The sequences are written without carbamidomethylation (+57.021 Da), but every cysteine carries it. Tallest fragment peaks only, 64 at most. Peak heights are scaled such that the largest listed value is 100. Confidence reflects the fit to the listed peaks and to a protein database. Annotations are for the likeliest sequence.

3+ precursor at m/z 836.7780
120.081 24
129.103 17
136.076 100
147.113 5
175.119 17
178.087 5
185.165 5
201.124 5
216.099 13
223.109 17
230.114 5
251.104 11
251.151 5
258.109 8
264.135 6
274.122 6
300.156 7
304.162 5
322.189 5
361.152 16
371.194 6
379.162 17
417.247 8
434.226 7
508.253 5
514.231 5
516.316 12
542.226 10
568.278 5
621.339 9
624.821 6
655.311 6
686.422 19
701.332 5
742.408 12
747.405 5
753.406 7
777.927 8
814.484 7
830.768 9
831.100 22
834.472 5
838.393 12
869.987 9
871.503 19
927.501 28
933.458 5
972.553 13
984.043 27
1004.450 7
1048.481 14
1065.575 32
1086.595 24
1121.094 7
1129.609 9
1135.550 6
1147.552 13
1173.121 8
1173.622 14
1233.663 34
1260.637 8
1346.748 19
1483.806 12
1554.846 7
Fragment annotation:
| m/z | ion |
|---|---|
| 136.08 | immonium Y |
| 1233.66 | y11 |
| 1065.58 | y19++ |
| 927.50 | y17++ |
| 984.04 | y18++ |
| 120.08 | immonium F |
| 1086.60 | y10 |
| 831.10 | parent-NH3+++ |
| 871.50 | y8 |
| 686.42 | y6 |
| 1346.75 | y12 |
| 175.12 | y1 |
| 223.11 | a2 |
| 379.16 | b3 |
| 361.15 | b3-H2O |
| 1173.62 | y21++ iso1 |
| 972.55 | y9 |
| 216.10 | int. SQ |
| 516.32 | y4 |
| 1483.81 | y13 |
| 742.41 | y13++ |
| 251.10 | b2 |
| 542.23 | b4 |
| 830.77 | parent-H2O+++ |
| 869.99 | y16++ |
| 1129.61 | y20++ |
| 417.25 | y3 |
| 777.93 | y14++ |
| 1173.12 | y21++ |
| 300.16 | int. IDA |
| 814.48 | y7 |
| 1121.09 | y20-NH3++ |
| 753.41 | y20+++ |
| 1554.85 | y14 |
| 371.19 | int. DALA |
| 655.31 | b5 |
| 514.23 | a4 |
| 251.15 | int. HL |
| 834.47 | y15++ |
| 304.16 | y2 |
| 322.19 | int. LAH |
Leading candidate: YSQYIDALAHLFNTGQGIVLER
P(correct): 0.99
Mods: none
Formula: C114H174N30O34
Share of listed intensity explained: 79%
Organism: Bombyx mori
Precursor neutral mass: 2507.312 Da

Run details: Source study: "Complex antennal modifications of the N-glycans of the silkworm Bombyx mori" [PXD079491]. The sample was obtained from Bombyx mori. Recorded for this sample: extract: HILIC glycopeptide enrichment, trypsin in-solution digest. The peptides result from digestion with trypsin. Acquired on Q Exactive HF with HCD.